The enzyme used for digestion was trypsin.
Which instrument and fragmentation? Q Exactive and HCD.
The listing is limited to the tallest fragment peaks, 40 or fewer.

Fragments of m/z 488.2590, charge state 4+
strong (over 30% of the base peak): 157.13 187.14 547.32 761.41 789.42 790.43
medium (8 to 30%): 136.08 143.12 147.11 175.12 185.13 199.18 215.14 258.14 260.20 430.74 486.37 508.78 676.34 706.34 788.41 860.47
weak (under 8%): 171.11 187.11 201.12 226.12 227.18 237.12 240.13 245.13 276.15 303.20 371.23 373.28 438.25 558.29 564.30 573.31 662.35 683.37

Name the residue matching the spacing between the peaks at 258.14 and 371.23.
The observed gap, 113.09, agrees with the residue mass of leucine or isoleucine (L/I), 113.08.

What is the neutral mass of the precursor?
The expression (m/z − 1.00728) × 4 evaluates to 1949.007 Da.

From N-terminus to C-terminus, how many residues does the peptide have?
A total of 17 residues.

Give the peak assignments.
| m/z | ion |
|---|---|
| 147.11 | y1 |
| 276.15 | y2 |
| 860.47 | y7 |
| 430.74 | y7++ |
| 508.78 | y9++ |
| 573.31 | y10++ |
| 258.14 | b2 |
| 371.23 | b3 |
| 706.34 | b6 |
| 564.30 | y10-H2O++ |
| 240.13 | b2-H2O |
| 136.08 | Imm-Y |

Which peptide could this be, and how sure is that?
KEIYGDVEGVVDKIEEK
Certainty: 99%